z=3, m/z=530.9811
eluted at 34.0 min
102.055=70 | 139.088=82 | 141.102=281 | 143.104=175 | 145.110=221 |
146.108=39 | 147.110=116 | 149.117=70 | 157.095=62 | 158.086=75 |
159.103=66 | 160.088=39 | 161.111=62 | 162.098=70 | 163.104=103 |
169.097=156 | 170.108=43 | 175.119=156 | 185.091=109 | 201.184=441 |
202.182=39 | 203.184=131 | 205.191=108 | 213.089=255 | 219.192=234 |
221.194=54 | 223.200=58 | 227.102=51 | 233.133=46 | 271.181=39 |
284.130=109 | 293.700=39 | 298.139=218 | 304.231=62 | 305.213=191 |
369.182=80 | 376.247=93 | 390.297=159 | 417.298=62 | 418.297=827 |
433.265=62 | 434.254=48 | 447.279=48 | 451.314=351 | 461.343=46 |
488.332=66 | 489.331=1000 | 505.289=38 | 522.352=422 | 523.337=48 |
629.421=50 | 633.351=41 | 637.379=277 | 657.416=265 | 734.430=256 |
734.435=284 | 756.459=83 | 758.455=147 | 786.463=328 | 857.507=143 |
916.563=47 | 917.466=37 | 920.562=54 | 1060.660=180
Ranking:
  (+304.21)-IAPAEAPDAK(+304.21): 99%
Calculated monoisotopic mass: 1589.9238 Da | Bonds covered: 8 of 9 | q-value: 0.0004 | Protein: Insulin-like growth factor 2 mRNA-binding protein 3 (IGF2BP3, O00425) | Location: 441-450 | Protein's organism: Homo sapiens | Measured neutral mass: 1589.921 Da | Residues whose order the peaks leave open: P3-A4
Labelled peaks:
451.314 → y1
522.352 → y2
637.379 → y3
734.435 → y4
418.297 → b1
489.331 → b2
657.416 → b4
786.463 → b5
857.507 → b6
390.297 → a1
461.343 → a2
629.421 → a4
141.102 → AP-28 internal
169.097 → AP internal
298.139 → PAE internal
102.055 → imm. E
305.213 → whole tag

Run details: Material from Homo sapiens was analysed. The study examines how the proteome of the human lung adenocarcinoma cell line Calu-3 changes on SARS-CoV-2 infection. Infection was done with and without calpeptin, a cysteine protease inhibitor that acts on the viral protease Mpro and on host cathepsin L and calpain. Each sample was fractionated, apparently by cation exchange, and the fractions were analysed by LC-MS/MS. The sample: strain: Calu-3; material: cells. Digestion was done with trypsin. Mass spectrometer used: TripleTOF 5600.